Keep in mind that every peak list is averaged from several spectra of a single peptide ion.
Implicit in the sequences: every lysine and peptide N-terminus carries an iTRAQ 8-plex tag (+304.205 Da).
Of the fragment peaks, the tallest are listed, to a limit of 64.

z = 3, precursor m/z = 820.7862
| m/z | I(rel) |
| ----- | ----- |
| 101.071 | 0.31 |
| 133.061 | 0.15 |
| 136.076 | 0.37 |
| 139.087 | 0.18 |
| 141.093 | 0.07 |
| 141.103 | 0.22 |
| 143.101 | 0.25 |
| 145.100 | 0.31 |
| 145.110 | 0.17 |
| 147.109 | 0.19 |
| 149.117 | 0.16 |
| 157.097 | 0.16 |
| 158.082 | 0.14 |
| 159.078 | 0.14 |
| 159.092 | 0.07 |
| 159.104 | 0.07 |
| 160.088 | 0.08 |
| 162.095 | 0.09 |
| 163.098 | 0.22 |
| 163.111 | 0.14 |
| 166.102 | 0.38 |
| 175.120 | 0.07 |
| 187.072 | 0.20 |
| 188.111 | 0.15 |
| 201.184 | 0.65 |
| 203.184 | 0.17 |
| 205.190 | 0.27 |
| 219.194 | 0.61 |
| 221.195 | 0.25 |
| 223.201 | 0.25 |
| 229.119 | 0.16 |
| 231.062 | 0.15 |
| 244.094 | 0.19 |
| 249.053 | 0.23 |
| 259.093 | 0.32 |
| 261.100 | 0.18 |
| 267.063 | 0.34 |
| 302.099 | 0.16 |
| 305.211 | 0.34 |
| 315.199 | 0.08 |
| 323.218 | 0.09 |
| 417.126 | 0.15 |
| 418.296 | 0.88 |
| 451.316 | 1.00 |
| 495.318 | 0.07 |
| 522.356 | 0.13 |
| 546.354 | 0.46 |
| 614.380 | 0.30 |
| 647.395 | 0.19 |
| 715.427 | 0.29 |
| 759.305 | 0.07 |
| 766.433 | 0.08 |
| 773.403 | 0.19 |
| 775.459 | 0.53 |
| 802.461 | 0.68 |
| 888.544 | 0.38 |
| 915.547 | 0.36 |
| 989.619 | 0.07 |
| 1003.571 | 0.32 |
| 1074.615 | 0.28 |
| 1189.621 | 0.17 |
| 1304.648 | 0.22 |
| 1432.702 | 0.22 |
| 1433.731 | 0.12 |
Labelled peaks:
y_1 451.316
y_2 614.380
y_3 715.427
y_4 802.461
y_5 915.547
b_1 418.296
b_2 546.354
b_3 647.395
b_4 775.459
b_5 888.544
b_6 1003.571
b_7 1074.615
b_8 1189.621
b_9 1304.648
internal DA-CO 159.078
internal DA 187.072
internal LD 229.119
internal DD 231.062
internal DQ 244.094
internal DAD 302.099
internal DADD 417.126
Imm-Q 101.071
Imm-Y 136.076
intact tag 305.211
First choice: IQTQLDADDQLLSTYK
Reliability: 99%
Runners-up: nothing close
Chemical formula: C94[13C]14H178N26[15N]2O36
Calculated mass: 2459.3369 Da
Explained intensity: 52%
Source protein: FAD:protein FMN transferase (apbE, P0AB85)
Residues: 65-80
Protein's organism: Escherichia coli
Residues the ladder does not order: Q10-L11

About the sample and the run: Source species: Escherichia coli. Method used for fragmentation: HCD.